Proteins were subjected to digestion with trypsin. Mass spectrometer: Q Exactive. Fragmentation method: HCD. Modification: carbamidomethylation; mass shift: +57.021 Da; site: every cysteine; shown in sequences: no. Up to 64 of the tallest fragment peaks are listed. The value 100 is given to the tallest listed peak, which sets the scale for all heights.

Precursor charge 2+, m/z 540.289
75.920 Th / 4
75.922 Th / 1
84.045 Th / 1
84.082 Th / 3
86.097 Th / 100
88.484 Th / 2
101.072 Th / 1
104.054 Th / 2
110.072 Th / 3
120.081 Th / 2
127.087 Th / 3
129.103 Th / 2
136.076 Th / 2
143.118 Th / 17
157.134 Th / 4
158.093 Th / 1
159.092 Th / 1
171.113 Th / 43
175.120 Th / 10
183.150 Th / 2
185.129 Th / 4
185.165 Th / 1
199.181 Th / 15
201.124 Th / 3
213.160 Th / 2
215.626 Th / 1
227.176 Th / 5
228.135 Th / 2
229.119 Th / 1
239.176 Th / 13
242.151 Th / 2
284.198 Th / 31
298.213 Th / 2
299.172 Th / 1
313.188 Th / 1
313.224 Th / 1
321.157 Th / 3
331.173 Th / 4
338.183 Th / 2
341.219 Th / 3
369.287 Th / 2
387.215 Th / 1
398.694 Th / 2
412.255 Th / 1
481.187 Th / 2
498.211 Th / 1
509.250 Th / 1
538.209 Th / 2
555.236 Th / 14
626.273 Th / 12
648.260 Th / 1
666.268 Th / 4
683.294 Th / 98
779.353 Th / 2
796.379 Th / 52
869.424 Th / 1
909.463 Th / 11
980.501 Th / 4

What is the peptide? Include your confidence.
VAILGAGCYR
How sure: high

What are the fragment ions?
86.097 L/I immonium; 136.076 Y immonium; 143.118 a2; 157.134 internal AI-CO; 158.093 y1-NH3; 171.113 b2; 175.120 y1; 185.129 internal AI; 199.181 internal IL-CO; 227.176 internal IL; 242.151 internal LGA; 284.198 b3; 298.213 internal AIL; 299.172 internal LGAG; 321.157 y2-NH3; 338.183 y2; 398.694 y7^2+; 481.187 y3-NH3; 498.211 y3; 538.209 y4-NH3; 555.236 y4; 626.273 y5; 666.268 y6-NH3; 683.294 y6; 779.353 y7-NH3; 796.379 y7; 909.463 y8; 980.501 y9